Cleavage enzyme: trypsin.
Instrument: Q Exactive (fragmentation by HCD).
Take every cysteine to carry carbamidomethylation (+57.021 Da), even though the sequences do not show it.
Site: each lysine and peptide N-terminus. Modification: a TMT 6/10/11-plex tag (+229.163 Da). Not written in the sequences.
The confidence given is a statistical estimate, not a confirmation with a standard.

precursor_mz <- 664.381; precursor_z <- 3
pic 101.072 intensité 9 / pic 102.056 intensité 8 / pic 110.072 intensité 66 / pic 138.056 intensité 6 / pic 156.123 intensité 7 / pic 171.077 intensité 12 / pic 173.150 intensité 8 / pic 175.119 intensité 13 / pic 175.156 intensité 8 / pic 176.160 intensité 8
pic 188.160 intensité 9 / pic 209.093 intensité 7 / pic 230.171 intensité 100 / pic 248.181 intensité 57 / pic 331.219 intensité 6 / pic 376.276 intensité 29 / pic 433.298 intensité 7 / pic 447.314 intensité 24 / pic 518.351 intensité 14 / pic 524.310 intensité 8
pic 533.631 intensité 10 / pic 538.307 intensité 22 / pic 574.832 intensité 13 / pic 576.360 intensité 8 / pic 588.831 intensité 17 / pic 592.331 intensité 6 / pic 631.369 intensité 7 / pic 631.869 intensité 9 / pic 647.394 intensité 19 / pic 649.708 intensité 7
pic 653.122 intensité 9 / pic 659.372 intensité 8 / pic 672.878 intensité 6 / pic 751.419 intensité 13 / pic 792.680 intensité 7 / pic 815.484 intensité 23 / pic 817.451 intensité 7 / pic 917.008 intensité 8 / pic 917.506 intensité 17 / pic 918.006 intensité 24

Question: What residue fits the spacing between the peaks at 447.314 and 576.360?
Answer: Observed difference: 129.046. Matching residue: glutamate (E). Residue mass: 129.043.

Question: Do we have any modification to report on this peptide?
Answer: No, there is none to report.

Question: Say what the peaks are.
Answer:
| m/z | ion |
|---|---|
| 376.28 | y1 |
| 447.31 | y2 |
| 576.36 | y3 |
| 647.39 | y4 |
| 815.48 | y6 |
| 538.31 | b5^2 |
| 588.83 | b6^2 |
| 672.88 | b8^2 |
| 331.22 | a1 |
| 102.06 | Imm-E |
| 230.17 | whole tag |

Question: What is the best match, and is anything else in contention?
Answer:
* ETKEETPAAEAK [confident]

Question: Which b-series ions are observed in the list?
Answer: b5, b6 and b8.

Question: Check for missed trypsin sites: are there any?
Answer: missed=1; after K3.

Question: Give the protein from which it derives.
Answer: MARCKS-like 1a (marcksl1a, A0A669DRX1), residues 141 to 152.

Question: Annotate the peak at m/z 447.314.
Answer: Assignment for m/z 447.314: y2, i.e. the last 2 residues (AK), charge 1+.